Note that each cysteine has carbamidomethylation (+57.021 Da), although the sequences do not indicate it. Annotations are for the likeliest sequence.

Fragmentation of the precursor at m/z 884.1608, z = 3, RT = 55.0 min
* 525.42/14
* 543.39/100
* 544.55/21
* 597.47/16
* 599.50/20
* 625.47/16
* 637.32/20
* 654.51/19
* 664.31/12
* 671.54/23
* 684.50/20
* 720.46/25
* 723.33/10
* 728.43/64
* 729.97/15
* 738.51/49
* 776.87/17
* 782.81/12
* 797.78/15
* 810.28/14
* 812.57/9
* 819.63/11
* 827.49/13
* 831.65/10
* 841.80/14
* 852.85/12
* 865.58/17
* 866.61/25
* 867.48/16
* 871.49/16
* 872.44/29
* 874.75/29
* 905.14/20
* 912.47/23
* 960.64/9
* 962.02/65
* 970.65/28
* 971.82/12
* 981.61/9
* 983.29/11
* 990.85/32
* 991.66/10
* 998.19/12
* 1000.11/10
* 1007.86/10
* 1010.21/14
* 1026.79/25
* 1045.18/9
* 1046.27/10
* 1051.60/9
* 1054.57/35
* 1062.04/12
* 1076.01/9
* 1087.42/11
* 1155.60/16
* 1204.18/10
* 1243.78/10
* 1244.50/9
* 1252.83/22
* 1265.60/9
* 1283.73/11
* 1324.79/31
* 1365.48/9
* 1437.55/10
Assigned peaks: 543.39 [y5]; 962.02 [b20^2+]; 728.43 [y7]; 1054.57 [b22^2+]; 990.85 [b21^2+]; 1324.79 [b14]; 970.65 [b10]; 720.46 [y14^2+]; 866.61 [y9-18]; 1026.79 [y21^2+]; 671.54 [y6]; 544.55 [y5 isotope]; 599.50 [b6]; 905.14 [y18^2+]; 867.48 [y9-18 isotope]; 797.78 [y16^2+]; 525.42 [y5-18]; 827.49 [y8]; 971.82 [b10 isotope]; 998.19 [y20^2+]; 664.31 [y13^2+]; 1243.78 [b26-18^2+]; 981.61 [b21-18^2+]
Best candidate: EVIVSAGSVQSPGILELSGVGQPSVLK
Est. probability: 99%
Close rivals: none close
Molecular formula: C117H200N30O39
Mass error: +0.6 ppm
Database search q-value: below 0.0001
Order not fixed by the main ion series: E1-A6, S8-V9, P12-G13, L15-G19, P23-K27

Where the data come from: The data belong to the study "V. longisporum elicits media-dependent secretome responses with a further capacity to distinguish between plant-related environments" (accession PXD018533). Sampled organism(s): Verticillium longisporum. The study compares the secreted proteins (exoproteome) of the vascular plant pathogen Verticillium longisporum grown in different media, including non-plant media, pectin-rich simulated xylem medium and xylem sap extracted from Brassica napus. Pre-grown mycelium was shifted into each medium for four days, and supernatant proteins were analysed by gel-based label-free LC-MS/MS. Sample conditions: strain: Vl43; material: culture supernatant (exoproteome); medium: simulated xylem medium; time: 4 days in test medium after 4 days pre-culture. The peptides come from proteins digested with trypsin. MS2 spectra: CID, acquired on LTQ Orbitrap Velos. The fragment scans are low resolution (about ±0.5 m/z).